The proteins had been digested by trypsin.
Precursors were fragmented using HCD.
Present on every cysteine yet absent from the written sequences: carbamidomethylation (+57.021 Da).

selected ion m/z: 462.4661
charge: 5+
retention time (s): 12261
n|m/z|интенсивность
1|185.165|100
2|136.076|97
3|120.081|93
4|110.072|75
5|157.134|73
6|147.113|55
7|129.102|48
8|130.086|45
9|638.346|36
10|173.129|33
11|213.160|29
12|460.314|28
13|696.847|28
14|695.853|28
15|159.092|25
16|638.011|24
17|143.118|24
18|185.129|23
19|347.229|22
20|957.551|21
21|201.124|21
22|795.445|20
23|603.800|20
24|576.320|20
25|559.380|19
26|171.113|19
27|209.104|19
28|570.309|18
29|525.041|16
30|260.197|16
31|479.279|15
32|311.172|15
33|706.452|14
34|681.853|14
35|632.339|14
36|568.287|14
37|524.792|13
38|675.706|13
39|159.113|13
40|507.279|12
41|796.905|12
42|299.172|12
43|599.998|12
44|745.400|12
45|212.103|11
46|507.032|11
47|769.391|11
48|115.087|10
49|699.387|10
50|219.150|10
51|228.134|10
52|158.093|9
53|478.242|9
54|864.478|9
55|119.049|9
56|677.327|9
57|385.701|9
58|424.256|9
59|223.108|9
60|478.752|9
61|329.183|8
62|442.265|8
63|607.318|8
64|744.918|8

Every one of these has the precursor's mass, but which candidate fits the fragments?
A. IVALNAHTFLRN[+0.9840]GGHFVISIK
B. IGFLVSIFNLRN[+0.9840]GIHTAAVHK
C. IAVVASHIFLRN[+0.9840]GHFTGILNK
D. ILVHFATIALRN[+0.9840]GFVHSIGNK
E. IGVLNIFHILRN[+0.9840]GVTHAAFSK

Answer: A
The b and y ion matches total 16 for A, 3 for B, 3 for C, 1 for D and 2 for E.

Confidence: almost certain
Marked peaks:
* 110.07 = imm(H)
* 120.08 = imm(F)
* 129.10 = y1-H2O
* 130.09 = y1-NH3
* 143.12 = internal-VA-CO
* 147.11 = y1
* 157.13 = internal-AL-CO
* 171.11 = internal-VA
* 173.13 = internal-IS-CO
* 185.13 = internal-AL
* 185.17 = a2
* 201.12 = internal-IS
* 209.10 = internal-AH
* 213.16 = b2
* 228.13 = internal-LN
* 260.20 = y2
* 299.17 = internal-ALN
* 347.23 = y3
* 460.31 = y4
* 479.28 = y9 2+
* 559.38 = y5
* 576.32 = y15 3+
* 600.00 = y16 3+
* 638.01 = y17 3+
* 638.35 = y17 3+ isotope
* 675.71 = y18 3+
* 699.39 = y19 3+
* 706.45 = y6
* 744.92 = y13 2+
* 795.45 = y14 2+
* 957.55 = y9